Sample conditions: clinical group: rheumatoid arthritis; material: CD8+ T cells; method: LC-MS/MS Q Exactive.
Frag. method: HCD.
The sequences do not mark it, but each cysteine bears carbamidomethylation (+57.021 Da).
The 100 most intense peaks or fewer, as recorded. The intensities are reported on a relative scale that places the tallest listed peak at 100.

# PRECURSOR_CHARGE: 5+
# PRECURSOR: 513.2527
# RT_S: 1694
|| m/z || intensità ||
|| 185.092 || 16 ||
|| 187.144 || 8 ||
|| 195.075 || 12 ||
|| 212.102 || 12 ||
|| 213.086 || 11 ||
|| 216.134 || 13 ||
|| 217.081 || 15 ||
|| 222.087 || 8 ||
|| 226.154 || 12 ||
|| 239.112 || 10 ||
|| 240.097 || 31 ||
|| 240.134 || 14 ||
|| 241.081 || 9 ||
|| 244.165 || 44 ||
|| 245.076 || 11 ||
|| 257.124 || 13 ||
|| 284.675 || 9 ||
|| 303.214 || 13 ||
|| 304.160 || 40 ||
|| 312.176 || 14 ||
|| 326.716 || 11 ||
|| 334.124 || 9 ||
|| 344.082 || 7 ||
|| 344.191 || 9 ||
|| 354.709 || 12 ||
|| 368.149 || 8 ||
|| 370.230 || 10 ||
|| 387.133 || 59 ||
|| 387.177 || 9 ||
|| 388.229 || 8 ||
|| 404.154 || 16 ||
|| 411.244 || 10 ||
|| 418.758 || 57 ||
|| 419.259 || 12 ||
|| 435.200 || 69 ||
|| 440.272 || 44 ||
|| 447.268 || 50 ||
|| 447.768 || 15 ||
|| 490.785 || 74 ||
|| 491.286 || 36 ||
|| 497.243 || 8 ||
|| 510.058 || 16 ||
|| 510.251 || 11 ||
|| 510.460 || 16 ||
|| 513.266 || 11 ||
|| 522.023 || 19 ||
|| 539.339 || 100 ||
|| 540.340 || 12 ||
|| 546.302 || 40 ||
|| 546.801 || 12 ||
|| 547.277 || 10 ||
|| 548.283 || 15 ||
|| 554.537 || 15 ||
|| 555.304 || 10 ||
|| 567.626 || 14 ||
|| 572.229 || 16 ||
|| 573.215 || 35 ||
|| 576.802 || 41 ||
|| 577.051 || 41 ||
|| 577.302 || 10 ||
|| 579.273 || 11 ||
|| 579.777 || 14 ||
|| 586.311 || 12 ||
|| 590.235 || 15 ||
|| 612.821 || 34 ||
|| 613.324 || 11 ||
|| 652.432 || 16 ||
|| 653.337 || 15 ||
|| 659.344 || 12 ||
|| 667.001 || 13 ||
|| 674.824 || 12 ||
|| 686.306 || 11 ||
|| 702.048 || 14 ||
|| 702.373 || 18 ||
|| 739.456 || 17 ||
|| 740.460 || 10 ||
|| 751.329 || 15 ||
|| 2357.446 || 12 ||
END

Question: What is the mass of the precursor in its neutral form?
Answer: Take the m/z, subtract 1.00728, multiply what remains by 5, and you get 2561.227 Da.

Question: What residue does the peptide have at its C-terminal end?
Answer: Lysine, i.e. K.

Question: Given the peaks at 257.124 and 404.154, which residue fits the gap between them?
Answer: The two peaks differ by 147.030; this matches methionine (M) with oxidation, residue mass 147.035.

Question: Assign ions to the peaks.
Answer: 185.09 [internal-PS], 216.13 [internal-SK], 217.08 [internal-ES], 239.11 [b2-H2O], 240.10 [b2-NH3], 245.08 [internal-DE], 257.12 [b2], 303.21 [y2], 326.72 [y5^2], 344.19 [internal-SKQ], 370.23 [y6^2], 387.13 [b3-NH3], 404.15 [b3], 418.76 [y7^2], 419.26 [y7^2 M+1], 440.27 [y3], 447.27 [y8^2], 447.77 [y8^2 M+1], 490.79 [y9^2], 491.29 [y9^2 M+1], 539.34 [y4], 540.34 [y4 M+1], 546.30 [y10-H2O^2], 546.80 [y10-H2O^2 M+1], 555.30 [y10^2], 572.23 [b4-H2O], 573.22 [b4-NH3], 579.27 [b9-H2O^2], 579.78 [b9-H2O^2 M+1], 590.24 [b4], 612.82 [y11^2], 613.32 [y11^2 M+1], 652.43 [y5], 739.46 [y6], 740.46 [y6 M+1]

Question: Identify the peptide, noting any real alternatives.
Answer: QQM[+15.9949]WISKQEYDESGPSIVHRK (confidence 99%)

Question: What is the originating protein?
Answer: Actin, cytoplasmic 2 (ACTG1, P63261), residues 353 to 373 (other genes whose proteins hold it: 6).

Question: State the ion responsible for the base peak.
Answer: The ion at m/z 539.339 is y4, corresponding to the last 4 residues (VHRK), charge 1+.

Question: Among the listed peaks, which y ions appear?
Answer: y2, y3, y4, y5, y6, y7, y8, y9, y10 and y11.